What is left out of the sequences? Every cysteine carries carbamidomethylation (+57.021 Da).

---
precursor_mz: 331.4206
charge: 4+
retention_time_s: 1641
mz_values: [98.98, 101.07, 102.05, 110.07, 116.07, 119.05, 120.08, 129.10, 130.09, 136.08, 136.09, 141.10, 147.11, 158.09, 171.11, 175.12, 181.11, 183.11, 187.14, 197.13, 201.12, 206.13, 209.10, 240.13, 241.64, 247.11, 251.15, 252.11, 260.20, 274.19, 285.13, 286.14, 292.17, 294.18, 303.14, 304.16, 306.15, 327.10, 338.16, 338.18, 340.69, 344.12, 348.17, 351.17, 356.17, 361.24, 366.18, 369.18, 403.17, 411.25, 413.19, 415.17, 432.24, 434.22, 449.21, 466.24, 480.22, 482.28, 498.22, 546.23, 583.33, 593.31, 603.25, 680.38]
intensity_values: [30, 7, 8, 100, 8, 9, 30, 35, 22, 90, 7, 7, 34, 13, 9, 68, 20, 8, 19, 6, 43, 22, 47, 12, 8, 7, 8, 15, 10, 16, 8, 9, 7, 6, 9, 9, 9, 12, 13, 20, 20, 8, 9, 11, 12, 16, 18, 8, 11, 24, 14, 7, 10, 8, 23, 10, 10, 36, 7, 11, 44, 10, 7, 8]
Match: DIHNYPTAHVR
ID confidence: 0.99
Could also be: none in contention
PTMs: none
Monoisotopic mass: 1321.6527 Da
Mass error: +0.4 ppm
Backbone bonds with an ion: 8 of 10
Residues the ladder does not order: D1-H3
Fragment assignments:
m/z 110.07: immonium H
m/z 136.08: immonium Y
m/z 158.09: y1-17
m/z 175.12: y1
m/z 181.11: internal AH-28
m/z 201.12: a2
m/z 206.13: y3^2
m/z 209.10: internal AH
m/z 241.64: y4^2
m/z 251.15: internal IH
m/z 252.11: internal HN
m/z 274.19: y2
m/z 292.17: y5^2
m/z 338.18: a3
m/z 340.69: y6^2
m/z 348.17: b3-18
m/z 366.18: b3
m/z 411.25: y3
m/z 415.17: internal HNY
m/z 480.22: b4
m/z 482.28: y4
m/z 583.33: y5
m/z 680.38: y6

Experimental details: Sample species: Mytilus edulis. Protein cleavage by trypsin. What were the spectra measured on? Q Exactive.